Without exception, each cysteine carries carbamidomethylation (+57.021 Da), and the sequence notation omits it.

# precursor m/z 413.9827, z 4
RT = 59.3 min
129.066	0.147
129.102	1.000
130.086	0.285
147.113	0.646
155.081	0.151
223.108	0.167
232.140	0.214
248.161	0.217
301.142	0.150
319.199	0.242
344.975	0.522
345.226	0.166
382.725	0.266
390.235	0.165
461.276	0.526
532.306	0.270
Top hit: KGIHTGVATQQAAAATK (high)
Mass error: +0.7 ppm
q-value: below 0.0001
Species: Caenorhabditis elegans
Measured neutral mass: 1651.902 Da
Residues the ladder does not order: K1-A8, T9-Q11
Peaks accounted for: 129.102 -> y1-H2O+, 147.113 -> y1+, 461.276 -> y5+, 130.086 -> y1-NH3+, 532.306 -> y6+, 382.725 -> b8++, 319.199 -> y3+, 248.161 -> y2+, 390.235 -> y4+

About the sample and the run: The sample is from Caenorhabditis elegans. Protein cleavage by trypsin. Mass spectrometer: Q Exactive HF. Fragmentation method: HCD.